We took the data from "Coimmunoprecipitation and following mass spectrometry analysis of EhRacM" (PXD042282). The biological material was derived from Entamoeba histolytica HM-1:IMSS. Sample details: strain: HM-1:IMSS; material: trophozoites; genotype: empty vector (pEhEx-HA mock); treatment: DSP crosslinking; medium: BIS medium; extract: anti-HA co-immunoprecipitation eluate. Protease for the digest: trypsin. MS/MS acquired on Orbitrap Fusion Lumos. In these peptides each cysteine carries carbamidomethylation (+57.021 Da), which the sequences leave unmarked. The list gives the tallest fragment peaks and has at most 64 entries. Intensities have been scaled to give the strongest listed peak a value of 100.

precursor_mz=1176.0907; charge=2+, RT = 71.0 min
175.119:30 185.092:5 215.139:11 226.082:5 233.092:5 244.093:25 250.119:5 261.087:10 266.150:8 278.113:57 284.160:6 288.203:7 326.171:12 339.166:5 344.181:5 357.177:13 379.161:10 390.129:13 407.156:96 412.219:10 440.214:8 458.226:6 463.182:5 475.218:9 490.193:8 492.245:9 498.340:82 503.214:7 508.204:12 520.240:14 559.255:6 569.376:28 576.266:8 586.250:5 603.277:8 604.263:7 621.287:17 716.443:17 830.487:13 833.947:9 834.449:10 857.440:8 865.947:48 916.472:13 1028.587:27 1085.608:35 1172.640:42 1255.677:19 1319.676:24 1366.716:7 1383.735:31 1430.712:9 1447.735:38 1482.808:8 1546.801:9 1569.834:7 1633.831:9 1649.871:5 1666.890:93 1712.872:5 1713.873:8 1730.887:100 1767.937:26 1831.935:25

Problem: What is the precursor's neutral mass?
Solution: Neutral mass = 2 × (m/z − 1.00728) = 2350.167 Da.

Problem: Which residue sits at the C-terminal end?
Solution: Arginine, i.e. R.

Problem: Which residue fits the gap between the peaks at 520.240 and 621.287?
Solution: The gap comes to 101.047. The residue that fits is threonine (T), residue mass 101.048.

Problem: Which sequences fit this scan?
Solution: YNEITPSVQM[Oxidation]SGPTNFAPLIR - confident, 99%

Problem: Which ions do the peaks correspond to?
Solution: {"y1": 175.119, "internal-PS": 185.092, "internal-IT": 215.139, "internal-NE-H2O": 226.082, "internal-NE": 244.093, "a2": 250.119, "b2-NH3": 261.087, "internal-PSV-H2O": 266.150, "b2": 278.113, "internal-PSV": 284.160, "y2": 288.203, "internal-EIT-H2O": 326.171, "internal-NEI-H2O": 339.166, "internal-EIT": 344.181, "internal-NEI": 357.177, "a3": 379.161, "b3-NH3": 390.129, "b3": 407.156, "internal-PSVQ": 412.219, "internal-NEIT": 458.226, "a4": 492.245, "y4": 498.340, "b4-NH3": 503.214, "b4": 520.240, "internal-PSVQM[Oxidation]": 559.255, "y5": 569.376, "b5-H2O": 603.277, "b5-NH3": 604.263, "b5": 621.287, "y6": 716.443, "y7": 830.487, "y16-CH4SO++": 833.947, "y16-CH4SO++ isotope": 834.449, "y16-NH3++": 857.440, "y16++": 865.947, "y17++": 916.472, "y9": 1028.587, "y10": 1085.608, "y11": 1172.640, "y12-CH4SO": 1255.677, "y12": 1319.676, "y13-CH4SO": 1383.735, "y13-NH3": 1430.712, "y13": 1447.735, "y14-CH4SO": 1482.808, "y14": 1546.801, "y15-CH4SO": 1569.834, "y15": 1633.831, "y16-CH4SO": 1666.890, "y16-H2O": 1712.872, "y16-NH3": 1713.873, "y16": 1730.887, "y17-CH4SO": 1767.937, "y17": 1831.935}

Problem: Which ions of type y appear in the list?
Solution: y1, y2, y4, y5, y6, y7, y9, y10, y11, y12, y13, y14, y15, y16 and y17.

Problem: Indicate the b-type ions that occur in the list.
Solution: b2, b3, b4 and b5.